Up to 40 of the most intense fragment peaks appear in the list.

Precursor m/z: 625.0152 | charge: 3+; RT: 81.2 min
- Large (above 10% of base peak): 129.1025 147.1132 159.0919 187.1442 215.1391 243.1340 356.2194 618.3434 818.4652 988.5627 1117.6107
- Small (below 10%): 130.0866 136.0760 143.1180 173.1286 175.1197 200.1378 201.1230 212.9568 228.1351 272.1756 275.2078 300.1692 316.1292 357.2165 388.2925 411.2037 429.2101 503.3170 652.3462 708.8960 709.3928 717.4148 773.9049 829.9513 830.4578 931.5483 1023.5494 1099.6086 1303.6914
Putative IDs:
1. TLIELWEGLTVDDIKK (prob. 0.99)
Calculated mass: 1872.0244 Da; Precursor mass error: -0.4 ppm; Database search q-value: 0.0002; Protein: Succinyl-CoA:3-ketoacid-coenzyme A transferase (OXCT1, A0A3Q1LIX4); Organism: Bos taurus; Neutral mass: 1872.024 Da
Peak labels:
y(1)-H2O: 129.1025
y(1)-NH3: 130.0866
y(1): 147.1132
W immonium: 159.0919
internal-TV-CO: 173.1286
a(2): 187.1442
internal-TV: 201.1230
b(2): 215.1391
internal-IE: 243.1340
internal-LW-CO: 272.1756
y(2): 275.2078
internal-LW: 300.1692
internal-WE: 316.1292
internal-LIE: 356.2194
internal-DIK: 357.2165
y(3): 388.2925
internal-ELW-H2O: 411.2037
internal-ELW: 429.2101
y(4): 503.3170
y(5): 618.3434
y(11)++: 652.3462
y(12)++: 708.8960
y(12)++ iso1: 709.3928
y(6): 717.4148
y(7): 818.4652
y(14)++: 829.9513
y(14)++ iso1: 830.4578
y(8): 931.5483
y(9): 988.5627
y(10)-H2O: 1099.6086
y(10): 1117.6107
y(11): 1303.6914

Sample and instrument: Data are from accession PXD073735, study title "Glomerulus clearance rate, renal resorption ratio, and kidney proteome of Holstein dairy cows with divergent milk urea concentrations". The material is from Bos taurus. Recorded for this sample: strain: German Holstein; material: kidney cortex and medulla; medium: total mixed ration, 15% crude protein. Peptides were produced with trypsin as the protease. The mass spectrometer was Q Exactive HF.